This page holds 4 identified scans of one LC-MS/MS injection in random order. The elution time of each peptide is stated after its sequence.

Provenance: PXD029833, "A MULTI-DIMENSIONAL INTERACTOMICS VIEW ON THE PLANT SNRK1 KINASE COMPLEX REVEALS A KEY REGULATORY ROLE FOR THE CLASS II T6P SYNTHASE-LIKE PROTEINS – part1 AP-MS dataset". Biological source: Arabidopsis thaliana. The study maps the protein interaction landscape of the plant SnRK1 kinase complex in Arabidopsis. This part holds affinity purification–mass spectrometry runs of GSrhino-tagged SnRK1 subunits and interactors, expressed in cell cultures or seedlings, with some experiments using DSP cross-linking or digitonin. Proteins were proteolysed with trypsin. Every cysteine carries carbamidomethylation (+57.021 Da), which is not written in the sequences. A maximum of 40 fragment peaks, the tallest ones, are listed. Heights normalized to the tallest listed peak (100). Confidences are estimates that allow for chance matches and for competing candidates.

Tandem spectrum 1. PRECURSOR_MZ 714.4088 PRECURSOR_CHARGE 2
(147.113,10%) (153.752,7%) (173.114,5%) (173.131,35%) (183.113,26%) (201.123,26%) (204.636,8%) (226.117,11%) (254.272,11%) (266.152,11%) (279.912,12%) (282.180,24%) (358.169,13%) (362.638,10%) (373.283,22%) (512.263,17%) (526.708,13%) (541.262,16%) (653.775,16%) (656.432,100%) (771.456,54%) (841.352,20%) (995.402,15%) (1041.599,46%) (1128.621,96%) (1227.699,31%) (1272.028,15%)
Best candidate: VTVSGNVDPSVLIK
Conf.: 0.99
Lower-ranked matches: none in contention
Fragment matches: 147.11 [y1 +K]; 373.28 [y3 +LI]; 656.43 [y6 +PSV]; 771.46 [y7 +D]; 1041.60 [y10 +GNV]; 1128.62 [y11 +S]; 1227.70 [y12 +V]; 201.12 [b2 +VT]; 183.11 [b2-H2O]; 282.18 [b3-H2O]; 541.26 [b6-NH3]; 173.13 [a2]
RT: 40.0 min

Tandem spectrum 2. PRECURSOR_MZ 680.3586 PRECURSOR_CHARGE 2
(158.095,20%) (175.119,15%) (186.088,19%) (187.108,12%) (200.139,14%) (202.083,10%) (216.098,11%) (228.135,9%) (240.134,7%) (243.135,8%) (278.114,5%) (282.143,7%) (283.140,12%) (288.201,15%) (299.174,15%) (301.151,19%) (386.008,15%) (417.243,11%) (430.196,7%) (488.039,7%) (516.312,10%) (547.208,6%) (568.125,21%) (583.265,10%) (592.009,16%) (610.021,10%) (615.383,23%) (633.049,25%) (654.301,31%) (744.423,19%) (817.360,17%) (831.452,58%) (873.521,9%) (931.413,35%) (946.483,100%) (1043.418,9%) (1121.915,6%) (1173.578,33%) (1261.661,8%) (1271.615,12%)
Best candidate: VSNLDSEVVELR
Conf.: 0.99
Lower-ranked matches: none in contention
Fragment matches: 175.12 [y1 +R]; 288.20 [y2 +L]; 417.24 [y3 +E]; 516.31 [y4 +V]; 615.38 [y5 +V]; 744.42 [y6 +E]; 831.45 [y7 +S]; 946.48 [y8 +D]; 187.11 [b2 +VS]; 301.15 [b3 +N]; 158.10 [y1-NH3]; 283.14 [b3-H2O]; 200.14 [internal NL-CO]; 202.08 [internal SN]; 228.14 [internal NL]; 243.14 [internal EL]
Likely also present: NALENYAYNMR [z=2] - 186.09 [b2]; 583.27 [y4]; 654.30 [y5]; 817.36 [y6]; 931.41 [y7]
RT: 38.2 min

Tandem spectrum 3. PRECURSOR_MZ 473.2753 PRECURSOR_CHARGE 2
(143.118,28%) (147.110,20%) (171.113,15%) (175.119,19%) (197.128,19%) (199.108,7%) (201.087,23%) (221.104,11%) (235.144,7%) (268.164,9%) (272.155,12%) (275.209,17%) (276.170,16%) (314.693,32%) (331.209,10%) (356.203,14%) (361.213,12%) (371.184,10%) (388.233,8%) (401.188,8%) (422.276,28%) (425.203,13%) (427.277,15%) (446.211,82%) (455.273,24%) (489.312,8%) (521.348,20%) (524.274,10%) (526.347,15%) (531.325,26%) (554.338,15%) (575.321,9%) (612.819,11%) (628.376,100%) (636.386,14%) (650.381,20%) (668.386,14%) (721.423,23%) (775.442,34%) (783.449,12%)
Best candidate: (pyro)-QLAEVFKK
Conf.: 0.99
Lower-ranked matches: none in contention
Fragment matches: 147.11 [y1 +K]; 275.21 [y2 +K]; 422.28 [y3 +F]; 521.35 [y4 +V]; 650.38 [y5 +E]; 721.42 [y6 +A]; 361.21 [y6++]; 425.20 [b4]; 524.27 [b5 +V]; 197.13 [a2]; 268.16 [a3]
RT: 38.7 min

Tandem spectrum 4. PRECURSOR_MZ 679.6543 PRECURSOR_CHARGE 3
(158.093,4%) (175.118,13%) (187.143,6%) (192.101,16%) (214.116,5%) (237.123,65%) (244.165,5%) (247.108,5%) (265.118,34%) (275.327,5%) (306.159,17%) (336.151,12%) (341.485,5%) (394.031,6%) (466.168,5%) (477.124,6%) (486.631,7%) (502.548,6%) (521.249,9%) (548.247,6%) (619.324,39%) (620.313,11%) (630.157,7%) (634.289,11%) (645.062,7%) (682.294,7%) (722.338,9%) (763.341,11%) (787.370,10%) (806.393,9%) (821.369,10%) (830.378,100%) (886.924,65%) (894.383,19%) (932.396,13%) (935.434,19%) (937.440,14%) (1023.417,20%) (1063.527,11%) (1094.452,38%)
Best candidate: YTISEADGHKEWVSCVR
Conf.: 0.99
Lower-ranked matches: none in contention
Fragment matches: 175.12 [y1 +R]; 521.25 [y4 +SCV]; 620.31 [y5 +V]; 806.39 [y6 +W]; 935.43 [y7 +E]; 1063.53 [y8 +K]; 722.34 [y12++]; 830.38 [y14++ +SE]; 886.92 [y15++ +I]; 937.44 [y16++ +T]; 265.12 [b2 +YT]; 158.09 [y1-NH3]; 821.37 [y14-H2O++]; 247.11 [b2-H2O]; 237.12 [a2]
RT: 35.7 min